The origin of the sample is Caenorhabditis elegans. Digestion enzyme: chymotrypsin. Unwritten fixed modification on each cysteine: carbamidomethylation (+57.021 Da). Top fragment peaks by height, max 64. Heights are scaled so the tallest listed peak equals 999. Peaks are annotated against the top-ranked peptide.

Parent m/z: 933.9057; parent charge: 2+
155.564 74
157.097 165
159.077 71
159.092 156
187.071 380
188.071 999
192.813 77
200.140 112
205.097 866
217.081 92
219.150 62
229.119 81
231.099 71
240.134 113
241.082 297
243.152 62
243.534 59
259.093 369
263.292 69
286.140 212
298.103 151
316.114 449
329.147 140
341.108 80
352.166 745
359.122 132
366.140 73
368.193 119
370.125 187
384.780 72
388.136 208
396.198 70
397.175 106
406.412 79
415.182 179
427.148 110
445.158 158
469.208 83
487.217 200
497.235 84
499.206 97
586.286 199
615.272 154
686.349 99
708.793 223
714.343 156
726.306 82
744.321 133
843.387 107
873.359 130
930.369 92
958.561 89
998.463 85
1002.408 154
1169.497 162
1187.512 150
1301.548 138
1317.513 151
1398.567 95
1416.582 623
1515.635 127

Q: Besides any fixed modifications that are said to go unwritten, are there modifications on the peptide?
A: No reportable modification.

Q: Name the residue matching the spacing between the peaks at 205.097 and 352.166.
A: Gap of 147.069 observed, consistent with residue mass 147.068 for phenylalanine (F).

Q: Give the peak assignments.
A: 205.097 y1 | 352.166 y2 | 157.097 b2 | 286.140 b3 | 415.182 b4 | 930.369 b9 | 1187.512 b11 | 1301.548 b12 | 1416.582 b13 | 708.793 b13^2+ | 1515.635 b14 | 397.175 b4-18 | 1169.497 b11-18 | 1398.567 b13-18 | 298.103 GEE-18 internal | 316.114 GEE internal | 329.147 NDV internal | 341.108 END-18 internal | 359.122 END internal | 370.125 EEE-18 internal | 388.136 EEE internal | 445.158 GEEE internal | 487.217 KEND internal | 159.092 immonium W

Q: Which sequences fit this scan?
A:
1. VGEEEEEGAKENDVFW 0.99

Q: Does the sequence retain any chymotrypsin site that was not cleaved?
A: 1 in total, after F15.

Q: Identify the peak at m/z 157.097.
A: What appears at m/z 157.097 is b2, namely the first 2 residues (VG), charge 1+.

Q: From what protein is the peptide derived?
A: Nuclear pore complex protein Nup85 (npp-2, Q22078), residues 293 to 308.

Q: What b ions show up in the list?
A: b2, b3, b4, b9, b11, b12, b13 and b14.